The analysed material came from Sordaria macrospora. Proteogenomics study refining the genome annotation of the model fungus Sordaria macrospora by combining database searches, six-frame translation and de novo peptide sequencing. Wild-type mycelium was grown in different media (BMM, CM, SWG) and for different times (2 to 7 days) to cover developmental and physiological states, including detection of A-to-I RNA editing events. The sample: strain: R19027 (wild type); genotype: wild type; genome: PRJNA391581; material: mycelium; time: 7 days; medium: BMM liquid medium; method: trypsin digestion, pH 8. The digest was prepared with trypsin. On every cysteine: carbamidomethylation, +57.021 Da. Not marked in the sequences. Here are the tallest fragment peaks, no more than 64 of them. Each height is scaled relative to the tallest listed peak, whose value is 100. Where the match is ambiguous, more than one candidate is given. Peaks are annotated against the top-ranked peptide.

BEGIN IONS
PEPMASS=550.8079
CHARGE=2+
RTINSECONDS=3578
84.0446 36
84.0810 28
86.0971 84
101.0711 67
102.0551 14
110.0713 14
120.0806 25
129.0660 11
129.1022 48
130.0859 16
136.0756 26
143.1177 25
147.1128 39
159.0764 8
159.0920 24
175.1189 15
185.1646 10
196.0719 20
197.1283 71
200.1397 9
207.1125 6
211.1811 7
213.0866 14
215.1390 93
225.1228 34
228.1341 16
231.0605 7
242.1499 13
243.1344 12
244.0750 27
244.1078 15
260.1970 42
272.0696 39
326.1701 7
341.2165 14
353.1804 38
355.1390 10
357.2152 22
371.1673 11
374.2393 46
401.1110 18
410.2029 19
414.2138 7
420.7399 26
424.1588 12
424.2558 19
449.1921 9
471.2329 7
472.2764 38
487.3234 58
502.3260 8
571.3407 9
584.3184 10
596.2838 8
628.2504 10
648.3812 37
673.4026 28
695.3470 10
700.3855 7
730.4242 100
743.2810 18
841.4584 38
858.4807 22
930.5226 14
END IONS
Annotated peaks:
| m/z | ion |
|---|---|
| 147.1128 | y1 +K |
| 260.1970 | y2 +L |
| 374.2393 | y3 +N |
| 487.3234 | y4 +L |
| 673.4026 | y5 +W |
| 730.4242 | y6 +G |
| 858.4807 | y7 +Q |
| 243.1344 | b2 +EL |
| 129.1022 | y1-H2O |
| 130.0859 | y1-NH3 |
| 357.2152 | y3-NH3 |
| 841.4584 | y7-NH3 |
| 225.1228 | b2-H2O |
| 353.1804 | b3-H2O |
| 410.2029 | b4-H2O |
| 596.2838 | b5-H2O |
| 102.0551 | a1 |
| 215.1390 | a2 |
| 200.1397 | internal-LN-CO |
| 228.1341 | internal-LN |
| 242.1499 | internal-LQ |
| 244.1078 | internal-GW |
| 341.2165 | internal-LNL |
| 414.2138 | internal-WLN |
| 471.2329 | internal-GWLN |
| 84.0446 | imm(E-H2O) |
| 84.0810 | imm(K-NH3) |
| 86.0971 | imm(L/I) |
| 101.0711 | imm(Q) |
| 159.0920 | imm(W) |
Peptide: ELQGWLNLK
Reliability: high, 99%
Also possible: n/a
Formula: C51H81N13O14 | Calculated monoisotopic mass: 1099.6026 Da | Matched intensity: 63% | Backbone bonds with an ion: 7 of 8 | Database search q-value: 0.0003 | From protein: Uncharacterized protein (SMACR_03336, A0A8S8ZG01) | Protein positions: 107-115 | Species: Sordaria macrospora | Measured neutral mass: 1099.601 Da | Order taken from the database: E1-L2